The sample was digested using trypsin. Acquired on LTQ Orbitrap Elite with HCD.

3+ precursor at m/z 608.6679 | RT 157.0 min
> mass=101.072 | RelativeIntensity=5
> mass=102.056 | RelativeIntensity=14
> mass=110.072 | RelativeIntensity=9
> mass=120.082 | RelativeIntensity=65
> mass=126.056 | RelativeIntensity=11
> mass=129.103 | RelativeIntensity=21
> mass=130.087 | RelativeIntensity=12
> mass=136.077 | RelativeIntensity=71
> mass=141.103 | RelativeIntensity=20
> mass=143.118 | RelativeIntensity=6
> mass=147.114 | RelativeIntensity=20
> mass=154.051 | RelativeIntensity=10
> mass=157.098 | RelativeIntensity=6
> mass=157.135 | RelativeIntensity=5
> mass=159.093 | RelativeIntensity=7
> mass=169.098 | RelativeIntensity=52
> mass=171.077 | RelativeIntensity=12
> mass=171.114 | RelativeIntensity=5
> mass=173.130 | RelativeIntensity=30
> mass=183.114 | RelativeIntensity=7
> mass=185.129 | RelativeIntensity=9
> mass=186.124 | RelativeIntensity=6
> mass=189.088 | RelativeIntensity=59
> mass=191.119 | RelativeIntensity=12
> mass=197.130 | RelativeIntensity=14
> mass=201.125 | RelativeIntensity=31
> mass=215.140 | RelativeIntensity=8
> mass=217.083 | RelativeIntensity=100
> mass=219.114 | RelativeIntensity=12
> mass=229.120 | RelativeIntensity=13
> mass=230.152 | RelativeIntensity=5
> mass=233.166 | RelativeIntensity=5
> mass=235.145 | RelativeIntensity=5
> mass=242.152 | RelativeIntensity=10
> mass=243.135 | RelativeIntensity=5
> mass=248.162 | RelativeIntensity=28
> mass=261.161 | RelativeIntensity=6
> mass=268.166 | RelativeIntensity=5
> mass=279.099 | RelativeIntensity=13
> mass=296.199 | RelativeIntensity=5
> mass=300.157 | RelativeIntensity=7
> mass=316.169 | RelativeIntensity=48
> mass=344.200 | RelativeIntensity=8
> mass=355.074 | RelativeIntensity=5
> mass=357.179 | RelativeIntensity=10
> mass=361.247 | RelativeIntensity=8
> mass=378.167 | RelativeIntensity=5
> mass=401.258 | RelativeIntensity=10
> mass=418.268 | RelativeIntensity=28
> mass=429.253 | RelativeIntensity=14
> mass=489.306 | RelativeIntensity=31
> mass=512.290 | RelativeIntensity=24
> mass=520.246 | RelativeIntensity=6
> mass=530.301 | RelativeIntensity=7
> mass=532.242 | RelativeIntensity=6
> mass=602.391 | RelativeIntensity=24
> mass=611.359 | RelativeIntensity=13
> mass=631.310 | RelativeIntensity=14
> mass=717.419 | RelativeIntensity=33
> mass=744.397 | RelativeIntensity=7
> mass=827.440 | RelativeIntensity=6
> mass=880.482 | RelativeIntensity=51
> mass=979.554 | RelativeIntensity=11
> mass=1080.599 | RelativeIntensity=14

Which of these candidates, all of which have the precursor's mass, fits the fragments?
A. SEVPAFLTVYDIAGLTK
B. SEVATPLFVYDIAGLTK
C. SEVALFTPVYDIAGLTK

Option A.

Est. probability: 99%
Peak labels:
102.056  Imm-E
120.082  Imm-F
129.103  y1-H2O
130.087  y1-NH3
136.077  Imm-Y
141.103  int(PA-CO)
143.118  int(GL-CO)
147.114  y1
157.135  int(IA-CO)
169.098  int(PA)
171.114  int(GL)
185.129  int(IA)
189.088  a2
191.119  int(AF-CO)
197.130  int(VP)
201.125  y4-NH3++
215.140  int(LT)
217.083  b2
219.114  int(AF)
229.120  int(EV)
230.152  y2-H2O
233.166  int(FL-CO)
242.152  int(IAG)
248.162  y2
261.161  int(FL)
268.166  int(VPA)
279.099  int(YD)
300.157  int(DIA)
316.169  int(PAF)
357.179  int(DIAG)
361.247  y3
378.167  int(VYD)
418.268  y4
429.253  int(PAFL)
489.306  y5
530.301  int(PAFLT)
602.391  y6
631.310  b6
717.419  y7
744.397  b7
827.440  b8-H2O
880.482  y8
979.554  y9
1080.599  y10